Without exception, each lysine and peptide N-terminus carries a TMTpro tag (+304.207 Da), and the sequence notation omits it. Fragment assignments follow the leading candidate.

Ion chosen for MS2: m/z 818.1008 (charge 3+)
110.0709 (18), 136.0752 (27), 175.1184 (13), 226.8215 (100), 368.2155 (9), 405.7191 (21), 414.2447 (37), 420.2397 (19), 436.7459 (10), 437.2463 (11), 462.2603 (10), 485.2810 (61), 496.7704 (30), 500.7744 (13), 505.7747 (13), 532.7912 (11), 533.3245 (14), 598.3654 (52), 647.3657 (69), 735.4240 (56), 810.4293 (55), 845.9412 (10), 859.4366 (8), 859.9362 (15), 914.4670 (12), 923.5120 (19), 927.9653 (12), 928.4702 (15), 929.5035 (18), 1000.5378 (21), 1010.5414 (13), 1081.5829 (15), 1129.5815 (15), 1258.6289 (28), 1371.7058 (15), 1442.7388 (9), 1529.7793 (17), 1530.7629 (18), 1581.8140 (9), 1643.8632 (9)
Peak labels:
175.12 → y1 +R
414.24 → y4 +PAA
485.28 → y5 +A
598.37 → y6 +I
735.42 → y7 +H
368.22 → y7^2
436.75 → y8^2 +H
929.50 → y9 +G
1000.54 → y10 +A
500.77 → y10^2
1129.58 → y11 +E
1258.63 → y12 +E
1371.71 → y13 +L
1442.74 → y14 +A
1529.78 → y15 +S
420.24 → b1 +D
533.32 → b2 +I
647.37 → b3 +N
810.43 → b4 +Y
923.51 → b5 +L
1010.54 → b6 +S
1081.58 → b7 +A
859.44 → b13^2
927.97 → b14^2 +H
110.07 → immonium H
136.08 → immonium Y
437.25 → y8^2 isotope
859.94 → b13^2 isotope
928.47 → b14^2 isotope
Candidate sequences:
#1 DINYLSALEEAGHHIAPAAR [99%]
Mods: only the fixed ones
Precursor mass error: -1.0 ppm
Intensity explained: 74%
Bonds covered: 17 of 19
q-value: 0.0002
Source protein: DNA-directed RNA polymerase subunit beta (rpoB, Q6MJ09)
Position in protein: 625-644
Organism: Bdellovibrio bacteriovorus

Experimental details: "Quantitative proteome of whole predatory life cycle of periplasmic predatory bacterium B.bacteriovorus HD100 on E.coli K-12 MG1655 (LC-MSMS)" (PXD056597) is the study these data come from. Sample origin: Bdellovibrio bacteriovorus HD100. Sample details: strain: HD100 and K-12 MG1655; material: cell pellet; genotype: wild type; medium: Ca/HEPES buffer. Proteolytic enzyme: trypsin. For these measurements the instrument was Orbitrap Fusion Lumos.